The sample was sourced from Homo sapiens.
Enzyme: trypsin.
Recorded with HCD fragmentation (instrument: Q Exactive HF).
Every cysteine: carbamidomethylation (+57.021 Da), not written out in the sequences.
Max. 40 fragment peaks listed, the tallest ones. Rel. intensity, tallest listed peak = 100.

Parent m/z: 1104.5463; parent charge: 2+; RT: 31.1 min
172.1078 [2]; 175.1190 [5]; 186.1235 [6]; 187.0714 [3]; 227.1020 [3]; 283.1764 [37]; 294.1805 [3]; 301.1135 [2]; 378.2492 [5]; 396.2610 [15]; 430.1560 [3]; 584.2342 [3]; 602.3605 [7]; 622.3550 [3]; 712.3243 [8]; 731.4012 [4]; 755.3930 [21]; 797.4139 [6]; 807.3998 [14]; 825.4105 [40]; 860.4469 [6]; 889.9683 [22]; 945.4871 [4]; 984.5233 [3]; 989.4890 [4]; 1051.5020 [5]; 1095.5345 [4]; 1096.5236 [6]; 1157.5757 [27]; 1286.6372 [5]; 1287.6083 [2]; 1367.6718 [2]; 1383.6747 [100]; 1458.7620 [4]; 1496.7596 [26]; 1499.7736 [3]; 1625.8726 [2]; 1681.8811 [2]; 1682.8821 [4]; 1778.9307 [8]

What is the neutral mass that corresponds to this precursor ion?
The m/z less the proton mass (1.00728), all multiplied by 2, is 2207.078 Da.

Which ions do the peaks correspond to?
y12 = 1383.6747, b9 = 825.4105, int PGK = 283.1764, y10 = 1157.5757, y13 = 1496.7596, y16 2+ = 889.9683, int PGKL = 396.2610, b9-H2O = 807.3998, b8 = 712.3243, y16 = 1778.9307, y5 = 602.3605, a9 = 797.4139, y7 = 860.4469, int GK = 186.1235, y11 = 1286.6372, y1 = 175.1190, b11 = 1051.5020, y6 = 731.4012, prec-H2O 2+ = 1095.5345, y15 13C = 1682.8821, y8 = 989.4890, y17-H2O 2+ = 945.4871, int GE = 187.0714, b5 = 430.1560, b7 = 584.2342, int PGKLPE = 622.3550, int EP = 227.1020, y15 = 1681.8811, b4 = 301.1135

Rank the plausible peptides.
GGGEEPGKLPEPAEEESQVLR
Certainty: 0.99